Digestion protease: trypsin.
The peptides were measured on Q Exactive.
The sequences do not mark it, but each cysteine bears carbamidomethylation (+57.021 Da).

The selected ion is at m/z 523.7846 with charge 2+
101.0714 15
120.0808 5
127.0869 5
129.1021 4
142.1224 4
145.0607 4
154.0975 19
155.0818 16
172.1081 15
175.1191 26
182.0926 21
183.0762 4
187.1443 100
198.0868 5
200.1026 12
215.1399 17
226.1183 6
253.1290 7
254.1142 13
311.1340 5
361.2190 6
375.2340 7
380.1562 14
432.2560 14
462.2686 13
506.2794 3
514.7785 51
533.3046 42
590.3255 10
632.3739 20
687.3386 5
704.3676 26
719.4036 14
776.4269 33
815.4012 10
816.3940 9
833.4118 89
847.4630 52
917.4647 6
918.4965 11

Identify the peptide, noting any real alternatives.
QAAGSVTASVR (99%)

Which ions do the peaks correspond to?
* 175.1191 = y1
* 361.2190 = y3
* 432.2560 = y4
* 533.3046 = y5
* 632.3739 = y6
* 719.4036 = y7
* 776.4269 = y8
* 847.4630 = y9
* 918.4965 = y10
* 200.1026 = b2
* 182.0926 = b2-H2O
* 183.0762 = b2-NH3
* 253.1290 = b3-H2O
* 254.1142 = b3-NH3
* 311.1340 = b4-NH3
* 101.0714 = a1
* 172.1081 = a2
* 514.7785 = precursor-H2O++
* 145.0607 = int. GS

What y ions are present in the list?
y1, y3, y4, y5, y6, y7, y8, y9 and y10.

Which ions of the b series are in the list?
b2.

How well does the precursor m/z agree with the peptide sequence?
That is an error of +2.9 ppm, since the calculated m/z is 523.7831.